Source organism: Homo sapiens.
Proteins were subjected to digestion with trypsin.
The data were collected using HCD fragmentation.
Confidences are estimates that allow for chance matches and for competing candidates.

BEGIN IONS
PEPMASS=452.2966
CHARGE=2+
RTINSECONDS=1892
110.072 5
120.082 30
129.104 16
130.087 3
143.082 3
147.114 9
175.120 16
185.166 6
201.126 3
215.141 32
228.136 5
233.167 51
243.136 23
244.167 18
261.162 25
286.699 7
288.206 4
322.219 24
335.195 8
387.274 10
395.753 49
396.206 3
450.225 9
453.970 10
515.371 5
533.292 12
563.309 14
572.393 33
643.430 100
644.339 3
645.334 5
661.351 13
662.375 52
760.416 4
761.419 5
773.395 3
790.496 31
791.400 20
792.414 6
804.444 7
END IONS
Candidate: IFAGKVLR
Certainty: 0.99
Chemical formula: C43H74N12O9; Calculated mass: 902.5702 Da; Protein: Ubiquitin-associated domain-containing protein 1 (UBAC1, Q9BSL1); Protein positions: 8-15; Taxon: Homo sapiens; Measured neutral mass: 902.579 Da; Order not fixed by the main ion series: none
What each peak is: y6+ (643.43), a2+ (233.17), y7++ (395.75), y5+ (572.39), y7+ (790.50), Imm-F (120.08), b2+ (261.16), y6++ (322.22), y1+ (175.12), y3+ (387.27), y5++ (286.70), y4+ (515.37), y2+ (288.21)